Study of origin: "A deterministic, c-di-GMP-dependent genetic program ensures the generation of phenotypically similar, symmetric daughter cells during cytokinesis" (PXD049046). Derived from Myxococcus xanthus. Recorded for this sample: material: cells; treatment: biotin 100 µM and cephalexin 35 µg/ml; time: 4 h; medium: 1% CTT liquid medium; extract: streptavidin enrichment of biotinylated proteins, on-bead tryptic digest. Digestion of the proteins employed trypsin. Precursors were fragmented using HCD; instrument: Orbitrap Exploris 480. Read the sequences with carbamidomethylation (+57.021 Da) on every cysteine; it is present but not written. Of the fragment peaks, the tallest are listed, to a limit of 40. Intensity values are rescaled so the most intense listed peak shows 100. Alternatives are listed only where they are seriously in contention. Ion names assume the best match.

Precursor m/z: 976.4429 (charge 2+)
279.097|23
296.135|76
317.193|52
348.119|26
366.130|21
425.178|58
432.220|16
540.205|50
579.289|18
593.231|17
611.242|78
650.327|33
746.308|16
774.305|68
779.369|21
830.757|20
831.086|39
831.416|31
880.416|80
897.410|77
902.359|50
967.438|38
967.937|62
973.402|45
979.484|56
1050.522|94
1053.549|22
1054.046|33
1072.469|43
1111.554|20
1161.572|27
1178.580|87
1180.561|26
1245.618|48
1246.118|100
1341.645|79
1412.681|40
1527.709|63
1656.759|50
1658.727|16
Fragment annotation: 317.193: y3, 432.220: y4, 579.289: y5, 650.327: y6, 779.369: y7, 880.416: y8, 979.484: y9, 1050.522: y10, 1178.580: y11, 1341.645: y12, 1412.681: y13, 1527.709: y14, 1656.759: y15, 897.410: y16²⁺, 296.135: b3, 425.178: b4, 540.205: b5, 611.242: b6, 774.305: b7, 902.359: b8, 973.402: b9, 1072.469: b10, 593.231: b6-H2O, 746.308: a7, 967.438: precursor-H2O²⁺, 967.937: precursor-NH3²⁺
Rank 1: TGHEDAYQAVTEAFDAAR
Est. probability: 99%
Other candidates: none
PTMs: none
Calculated monoisotopic mass: 1950.8708 Da
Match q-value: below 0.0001
Source protein: RedA (redA, Q5U9F8)
Protein positions: 140-157
Neutral mass: 1950.871 Da
Stretches of unproven order: T1-G2, A16-R18